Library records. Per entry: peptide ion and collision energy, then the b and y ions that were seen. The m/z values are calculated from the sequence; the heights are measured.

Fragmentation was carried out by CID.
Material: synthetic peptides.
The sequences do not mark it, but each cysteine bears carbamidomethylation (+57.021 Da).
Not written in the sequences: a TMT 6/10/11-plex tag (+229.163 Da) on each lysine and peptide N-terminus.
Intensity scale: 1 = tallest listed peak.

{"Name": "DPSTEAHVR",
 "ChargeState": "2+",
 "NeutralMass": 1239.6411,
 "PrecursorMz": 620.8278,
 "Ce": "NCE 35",
 "peaks": [[175.119,0.010,"y_1"],[274.187,0.020,"y_2"],[345.197,0.680,"b_1"],[411.246,0.030,"y_3"],[482.283,0.390,"y_4"],[484.238,0.260,"b_7++"],[529.282,0.040,"b_3"],[533.772,0.080,"b_8++"],[611.326,0.210,"y_5"],[630.330,0.020,"b_4"],[712.374,0.020,"y_6"],[759.372,0.290,"b_5"],[799.406,0.020,"y_7"],[830.409,0.170,"b_6"],[896.458,1.000,"y_8"],[967.468,0.100,"b_7"],[1066.537,0.090,"b_8"]]}

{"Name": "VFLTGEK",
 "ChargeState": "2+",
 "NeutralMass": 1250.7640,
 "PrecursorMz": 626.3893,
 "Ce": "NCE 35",
 "peaks": [[329.239,0.500,"b_1"],[376.276,0.310,"y_1"],[476.307,0.430,"b_2"],[505.318,0.060,"y_2"],[562.340,0.430,"y_3"],[589.391,0.430,"b_3"],[663.387,0.610,"y_4"],[690.439,0.240,"b_4"],[747.460,0.060,"b_5"],[776.472,0.440,"y_5"],[876.503,0.250,"b_6"],[923.540,1.000,"y_6"]]}

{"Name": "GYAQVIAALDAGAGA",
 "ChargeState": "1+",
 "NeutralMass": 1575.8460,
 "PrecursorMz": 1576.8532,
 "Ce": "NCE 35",
 "peaks": [[450.255,0.020,"b_2"],[521.292,0.060,"b_3"],[649.351,0.340,"b_4"],[748.419,0.480,"b_5"],[861.503,0.550,"b_6"],[932.540,0.560,"b_7"],[1003.577,0.650,"b_8"],[1116.661,0.400,"b_9"],[1231.688,1.000,"b_10"],[1302.725,0.420,"b_11"],[1359.747,0.340,"b_12"],[1430.784,0.440,"b_13"],[1487.806,0.340,"b_14"]]}

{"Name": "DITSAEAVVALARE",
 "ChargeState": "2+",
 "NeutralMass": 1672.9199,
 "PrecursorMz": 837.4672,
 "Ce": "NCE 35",
 "peaks": [[345.197,0.333,"b_1"],[414.751,0.037,"y_8++"],[458.281,0.148,"b_2"],[479.272,0.074,"y_9++"],[488.283,0.148,"y_4"],[514.790,0.074,"y_10++"],[559.329,0.222,"b_3"],[608.830,0.222,"y_12++"],[646.361,0.074,"b_4"],[658.388,0.370,"y_6"],[665.372,0.704,"y_13++"],[717.398,0.370,"b_5"],[757.457,0.185,"y_7"],[763.941,1.000,"b_13++"],[828.494,0.222,"y_8"],[846.441,0.148,"b_6"],[917.478,0.296,"b_7"],[957.536,0.222,"y_9"],[1016.546,0.222,"b_8"],[1028.573,0.185,"y_10"],[1115.615,0.407,"b_9"],[1186.652,0.111,"b_10"],[1216.653,0.444,"y_12"],[1299.736,0.074,"b_11"],[1329.737,0.222,"y_13"]]}

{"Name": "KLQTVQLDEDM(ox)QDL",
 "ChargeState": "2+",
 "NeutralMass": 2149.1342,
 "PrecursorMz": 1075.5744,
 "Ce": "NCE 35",
 "peaks": [[522.223,0.024,"y_4"],[587.428,0.143,"b_1"],[635.418,0.119,"b_7++"],[637.250,0.024,"y_5"],[692.932,0.452,"b_8++"],[700.512,0.071,"b_2"],[757.453,0.167,"b_9++"],[766.292,0.024,"y_6"],[814.967,0.690,"b_10++"],[828.571,0.143,"b_3"],[881.319,0.024,"y_7"],[888.484,0.119,"b_11++"],[929.618,0.095,"b_4"],[952.514,0.143,"b_12++"],[994.403,0.048,"y_8"],[1010.027,1.000,"b_13++"],[1028.687,0.262,"b_5"],[1122.462,0.048,"y_9"],[1156.745,0.167,"b_6"],[1269.829,0.167,"b_7"],[1384.856,0.238,"b_8"],[1513.899,0.071,"b_9"],[1563.721,0.024,"y_13"],[1628.926,0.095,"b_10"]]}